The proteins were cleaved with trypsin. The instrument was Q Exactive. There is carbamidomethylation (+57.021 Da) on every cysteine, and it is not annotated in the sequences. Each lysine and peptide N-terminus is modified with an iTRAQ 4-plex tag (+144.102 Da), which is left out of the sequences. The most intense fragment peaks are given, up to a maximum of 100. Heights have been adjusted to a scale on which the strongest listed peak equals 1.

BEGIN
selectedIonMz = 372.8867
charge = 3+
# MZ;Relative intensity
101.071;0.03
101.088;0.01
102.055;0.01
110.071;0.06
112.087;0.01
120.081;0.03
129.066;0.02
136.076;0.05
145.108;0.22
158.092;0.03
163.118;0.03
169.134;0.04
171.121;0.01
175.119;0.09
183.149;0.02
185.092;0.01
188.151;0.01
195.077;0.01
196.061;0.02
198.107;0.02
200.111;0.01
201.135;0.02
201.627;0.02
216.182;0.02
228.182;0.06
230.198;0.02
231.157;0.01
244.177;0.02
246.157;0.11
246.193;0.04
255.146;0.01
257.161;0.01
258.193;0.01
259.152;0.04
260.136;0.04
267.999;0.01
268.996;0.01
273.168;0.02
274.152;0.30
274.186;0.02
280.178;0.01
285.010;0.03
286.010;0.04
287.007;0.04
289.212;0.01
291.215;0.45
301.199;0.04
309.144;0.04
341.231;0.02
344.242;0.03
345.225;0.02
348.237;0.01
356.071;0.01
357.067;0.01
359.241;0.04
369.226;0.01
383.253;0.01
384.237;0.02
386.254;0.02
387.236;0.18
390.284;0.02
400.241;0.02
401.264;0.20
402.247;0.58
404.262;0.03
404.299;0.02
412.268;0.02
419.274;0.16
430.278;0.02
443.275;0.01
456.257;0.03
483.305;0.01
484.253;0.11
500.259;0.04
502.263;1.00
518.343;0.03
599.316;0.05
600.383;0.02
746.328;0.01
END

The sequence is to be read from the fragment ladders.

The precursor at m/z 372.8867, charge 3+, has a neutral mass of 1115.638 Da.

From a start of water plus a proton (19.018), the y ions read from the C-terminal end:
y1 291.215: +272.197 = K(+144.10)
y2 419.274: +128.059 = Q
y3 518.343: +99.069 = V
Subtract the last y ion from the whole peptide (MH+): 598.30 = a gap (residues unknown)

b ladder as read from the N-terminus, with a proton (1.007) as the base:
b1 274.152: +273.145 = E with the terminal +144.10
b2 387.236: +113.084 = L/I
b3 502.263: +115.027 = D
b4 599.316: +97.053 = P
Going from the last b ion to the whole peptide (MH+ minus water): 499.32 = a gap (residues unknown)

The spectrum matches ELDPVQK, whose calculated mass is 1115.643 Da. These steps cannot tell L from I.

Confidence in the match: 0.99
Matched peaks:
- 101.071: imm Q
- 102.055: imm E
- 145.108: cleaved tag
- 201.627: y2-NH3++
- 246.157: a1
- 274.152: b1
- 274.186: y1-NH3
- 291.215: y1
- 359.241: a2
- 369.226: b2-H2O
- 387.236: b2
- 401.264: y2-H2O
- 402.247: y2-NH3
- 419.274: y2
- 484.253: b3-H2O
- 502.263: b3
- 518.343: y3
- 599.316: b4